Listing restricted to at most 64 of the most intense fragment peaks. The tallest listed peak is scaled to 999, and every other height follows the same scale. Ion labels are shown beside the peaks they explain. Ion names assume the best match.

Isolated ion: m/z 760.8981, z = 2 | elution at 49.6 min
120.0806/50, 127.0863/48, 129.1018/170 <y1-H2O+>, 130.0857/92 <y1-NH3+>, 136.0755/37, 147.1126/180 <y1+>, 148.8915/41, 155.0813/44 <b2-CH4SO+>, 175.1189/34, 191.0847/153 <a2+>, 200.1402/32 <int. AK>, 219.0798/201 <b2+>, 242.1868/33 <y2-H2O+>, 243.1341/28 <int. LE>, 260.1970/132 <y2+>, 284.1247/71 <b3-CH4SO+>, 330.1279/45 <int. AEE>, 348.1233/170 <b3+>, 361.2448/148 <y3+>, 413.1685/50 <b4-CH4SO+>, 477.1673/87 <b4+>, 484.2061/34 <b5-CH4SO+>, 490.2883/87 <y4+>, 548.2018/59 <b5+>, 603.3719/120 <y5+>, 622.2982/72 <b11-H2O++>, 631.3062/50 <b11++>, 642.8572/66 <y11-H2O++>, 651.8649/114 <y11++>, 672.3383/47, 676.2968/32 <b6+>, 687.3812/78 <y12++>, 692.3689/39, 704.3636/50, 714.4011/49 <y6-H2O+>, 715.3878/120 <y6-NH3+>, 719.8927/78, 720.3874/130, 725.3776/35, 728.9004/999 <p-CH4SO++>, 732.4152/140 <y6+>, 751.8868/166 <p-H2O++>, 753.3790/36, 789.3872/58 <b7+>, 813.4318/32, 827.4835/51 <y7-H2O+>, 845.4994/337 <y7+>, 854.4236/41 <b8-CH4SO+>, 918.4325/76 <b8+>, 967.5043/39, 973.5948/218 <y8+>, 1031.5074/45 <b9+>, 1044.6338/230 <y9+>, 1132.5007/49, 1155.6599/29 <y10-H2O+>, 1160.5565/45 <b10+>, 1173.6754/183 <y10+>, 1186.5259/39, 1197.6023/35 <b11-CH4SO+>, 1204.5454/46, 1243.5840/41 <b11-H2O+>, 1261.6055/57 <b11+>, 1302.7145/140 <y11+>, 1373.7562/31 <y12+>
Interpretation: M[Oxidation]AEEAKLELETLK (confidence 99%)
Chemical formula: C65H113N15O24S
Explained intensity: 87%
Bond coverage: 12 of 12
Protein's organism: Pisum sativum

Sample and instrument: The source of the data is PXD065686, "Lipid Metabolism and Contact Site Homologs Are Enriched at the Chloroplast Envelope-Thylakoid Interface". Taxon: Lathyrus oleraceus. The sample: material: chloroplast membrane fraction; extract: sucrose gradient membrane fraction, in-gel tryptic digest. The proteins had been digested by trypsin. For these measurements the instrument was Orbitrap Eclipse.